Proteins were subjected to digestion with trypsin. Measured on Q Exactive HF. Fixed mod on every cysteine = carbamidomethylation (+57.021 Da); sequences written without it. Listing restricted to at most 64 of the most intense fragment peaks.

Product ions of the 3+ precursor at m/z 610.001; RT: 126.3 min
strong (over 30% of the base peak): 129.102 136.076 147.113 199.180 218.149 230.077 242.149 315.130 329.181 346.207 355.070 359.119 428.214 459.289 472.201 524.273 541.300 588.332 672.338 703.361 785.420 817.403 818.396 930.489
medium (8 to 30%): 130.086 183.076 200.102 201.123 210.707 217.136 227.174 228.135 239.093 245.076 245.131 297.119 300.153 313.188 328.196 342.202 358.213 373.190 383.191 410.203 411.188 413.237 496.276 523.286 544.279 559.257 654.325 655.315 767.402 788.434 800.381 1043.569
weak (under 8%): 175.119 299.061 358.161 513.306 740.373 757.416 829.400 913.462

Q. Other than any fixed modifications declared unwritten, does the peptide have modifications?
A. No modification to report.

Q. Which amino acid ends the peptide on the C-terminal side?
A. K, lysine.

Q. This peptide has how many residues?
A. Number of residues: 16.

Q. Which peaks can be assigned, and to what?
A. 147.113 y1 +K; 218.149 y2 +A; 346.207 y3 +Q; 459.289 y4 +L; 588.332 y5 +E; 703.361 y6 +D; 817.403 y7 +N; 930.489 y8 +I; 1043.569 y9 +L; 200.102 b2 +QA; 315.130 b3 +D; 428.214 b4 +I; 541.300 b5 +I; 672.338 b6 +M; 785.420 b7 +I; 129.102 y1-H2O; 130.086 y1-NH3; 201.123 y2-NH3; 328.196 y3-H2O; 329.181 y3-NH3; 800.381 y7-NH3; 913.462 y8-NH3; 183.076 b2-NH3; 297.119 b3-H2O; 410.203 b4-H2O; 411.188 b4-NH3; 523.286 b5-H2O; 524.273 b5-NH3; 654.325 b6-H2O; 655.315 b6-NH3; 513.306 a5; 199.180 II-CO internal; 217.136 IM-CO internal; 227.174 II internal; 228.135 IN internal; 230.077 ND internal; 242.149 LQ internal; 245.076 DE internal; 245.131 IM internal; 300.153 ADI internal; 313.188 LQA internal; 342.202 DII internal; 358.161 DEL internal; 358.213 IIM internal; 359.119 NDE internal; 413.237 ADII internal; 472.201 INDE internal

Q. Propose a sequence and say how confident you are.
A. QADIIMILINDELQAK [confident, 99%]